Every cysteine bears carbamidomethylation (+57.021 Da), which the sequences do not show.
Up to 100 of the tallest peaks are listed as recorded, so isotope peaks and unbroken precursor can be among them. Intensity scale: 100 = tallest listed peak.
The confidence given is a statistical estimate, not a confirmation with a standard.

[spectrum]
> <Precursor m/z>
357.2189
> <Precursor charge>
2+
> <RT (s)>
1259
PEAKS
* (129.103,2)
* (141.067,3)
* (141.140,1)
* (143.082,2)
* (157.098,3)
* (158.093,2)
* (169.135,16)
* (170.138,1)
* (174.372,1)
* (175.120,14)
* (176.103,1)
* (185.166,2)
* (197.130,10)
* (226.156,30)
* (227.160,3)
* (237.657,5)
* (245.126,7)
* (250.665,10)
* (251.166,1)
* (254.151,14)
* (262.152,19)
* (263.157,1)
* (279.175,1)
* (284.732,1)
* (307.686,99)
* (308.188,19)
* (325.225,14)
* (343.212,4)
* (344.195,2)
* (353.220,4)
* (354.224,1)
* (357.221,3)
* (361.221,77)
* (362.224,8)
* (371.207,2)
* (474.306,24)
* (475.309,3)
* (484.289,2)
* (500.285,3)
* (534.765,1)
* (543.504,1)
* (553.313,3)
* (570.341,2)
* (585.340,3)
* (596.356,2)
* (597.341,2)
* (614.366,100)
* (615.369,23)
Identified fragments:
ion	m/z
a2	129.103
int(GT[Dehydrated])	141.067
b2	157.098
y1-NH3	158.093
int(T[Dehydrated]I-CO)	169.135
int(T[Dehydrated]I-CO) iso1	170.138
y1	175.120
int(T[Dehydrated]I)	197.130
y4++	237.657
y2-NH3	245.126
int(GT[Dehydrated]I)	254.151
y2	262.152
y2 iso1	263.157
y5++	279.175
y6++	307.686
y6++ iso1	308.188
a4	325.225
y3-H2O	343.212
y3-NH3	344.195
b4	353.220
b4 iso1	354.224
parent++	357.221
y3	361.221
y3 iso1	362.224
y4	474.306
y4 iso1	475.309
y6-H2O	596.356
y6-NH3	597.341
y6	614.366
y6 iso1	615.369
Call: VGT[Dehydrated]IVSR
Probability correct: 0.90
Modified residues: dehydration on T3 | Formula: C31H56N10O9 | Calculated mass: 712.4232 Da | Explained intensity: 87% | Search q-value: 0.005 | Protein match: 40S ribosomal protein S4 (LOC113495374, A0A7E5VNH5) | Protein positions: 192-198 | Measured neutral mass: 712.423 Da | Residues the ladder does not order: none

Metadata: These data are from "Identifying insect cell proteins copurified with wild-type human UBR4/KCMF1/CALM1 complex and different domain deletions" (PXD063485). The sample was taken from Trichoplusia ni. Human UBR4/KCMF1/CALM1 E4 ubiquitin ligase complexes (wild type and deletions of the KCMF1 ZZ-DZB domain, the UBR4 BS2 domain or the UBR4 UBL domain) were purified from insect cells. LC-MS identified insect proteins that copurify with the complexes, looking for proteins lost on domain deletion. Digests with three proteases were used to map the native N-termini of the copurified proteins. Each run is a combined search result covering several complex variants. Conditions of this sample: strain: High Five cells; material: purified recombinant human UBR4/KCMF1/CALM1 complex with copurified insect proteins; extract: HisTrap affinity and size-exclusion purification. Enzyme: trypsin. The fragmentation method was HCD, and the measurements were made on Orbitrap Exploris 480.